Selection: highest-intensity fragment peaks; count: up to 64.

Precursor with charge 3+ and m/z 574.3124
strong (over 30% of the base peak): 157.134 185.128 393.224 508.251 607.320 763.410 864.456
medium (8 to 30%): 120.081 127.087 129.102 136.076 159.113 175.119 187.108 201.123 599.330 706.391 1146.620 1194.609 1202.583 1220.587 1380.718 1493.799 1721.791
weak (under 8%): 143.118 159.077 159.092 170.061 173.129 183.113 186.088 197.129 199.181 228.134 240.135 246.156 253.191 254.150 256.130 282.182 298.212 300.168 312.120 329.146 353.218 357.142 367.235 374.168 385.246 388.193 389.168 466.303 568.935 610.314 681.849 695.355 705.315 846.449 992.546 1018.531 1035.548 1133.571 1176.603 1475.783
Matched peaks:
175.119	y1+ +R
246.156	y2+ +A
393.224	y3+ +F
508.251	y4+ +D
607.320	y5+ +V
706.391	y6+ +V
763.410	y7+ +G
864.456	y8+ +T
1035.548	y9+ +K[Carbamyl]
185.128	b2+ +AL
298.212	b3+ +I
385.246	b4+ +S
1475.783	b14+
846.449	y8-H2O+
1018.531	y9-NH3+
1220.587	y11-NH3+
367.235	b4-H2O+
466.303	b5-H2O+
157.134	a2+
159.077	internal TG
159.113	internal SV-CO
173.129	internal IS-CO
183.113	internal IS-H2O
187.108	internal SV
201.123	internal IS
374.168	internal SDK[Carbamyl]
389.168	internal SVSD
120.081	Imm-F
Proposed sequence: ALISVSDK[Carbamyl]TGVVDFAR
Match confidence: probable, 90%
Molecular formula: C75H125N21O25; Monoisotopic mass: 1719.9155 Da; Bond coverage: 12 of 15; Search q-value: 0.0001; Source protein: Bifunctional purine biosynthesis protein PurH (purH, Q9HUV9); Order not fixed by the main ion series: A1-L2, V5-D7

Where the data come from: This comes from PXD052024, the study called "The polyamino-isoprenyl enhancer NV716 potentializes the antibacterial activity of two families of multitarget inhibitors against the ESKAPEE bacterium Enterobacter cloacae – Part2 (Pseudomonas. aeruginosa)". organism=Pseudomonas aeruginosa BWHPSA046. Sample details: strain: PAO1; material: total cell lysate; extract: streptavidin enrichment of desthiobiotin-clicked proteins. Digestion was done with trypsin. MS instrument: Q Exactive Plus. Where isotope peaks gave a fragment's charge, it was converted to its singly charged m/z.